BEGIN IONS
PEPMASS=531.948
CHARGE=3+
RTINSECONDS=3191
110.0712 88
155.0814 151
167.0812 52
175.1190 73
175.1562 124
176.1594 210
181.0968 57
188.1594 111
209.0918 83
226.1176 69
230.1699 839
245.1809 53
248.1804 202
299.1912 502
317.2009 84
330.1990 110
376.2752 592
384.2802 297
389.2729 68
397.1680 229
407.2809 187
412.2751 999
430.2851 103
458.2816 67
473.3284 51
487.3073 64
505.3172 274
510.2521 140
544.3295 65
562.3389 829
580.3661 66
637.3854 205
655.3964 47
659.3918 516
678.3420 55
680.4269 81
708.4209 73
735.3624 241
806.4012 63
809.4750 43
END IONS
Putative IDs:
#1 [+229.1629]-S[+79.9663]IPAGAEPGEK[+229.1629] | 99%
Calculated mass: 1592.8217 Da
Intensity explained: 68%
Bonds covered: 9 of 10
Taxon: Homo sapiens
Residues the ladder does not order: P3-A4
Labelled peaks: 376.2752: y1; 505.3172: y2; 562.3389: y3; 659.3918: y4; 330.1990: y4^2; 397.1680: b1; 510.2521: b2; 678.3420: b4; 735.3624: b5; 806.4012: b6; 487.3073: y2-H2O; 544.3295: y3-H2O; 412.2751: b2-H3PO4; 580.3661: b4-H3PO4; 637.3854: b5-H3PO4; 708.4209: b6-H3PO4; 155.0814: PG internal; 226.1176: PAG internal; 230.1699: intact tag

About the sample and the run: The sample analysed here came from Homo sapiens. Sample conditions: strain: KKU-100; material: biliary tract cancer cells; extract: IMAC phosphopeptide enrichment. Digested with trypsin. Acquired on Q Exactive.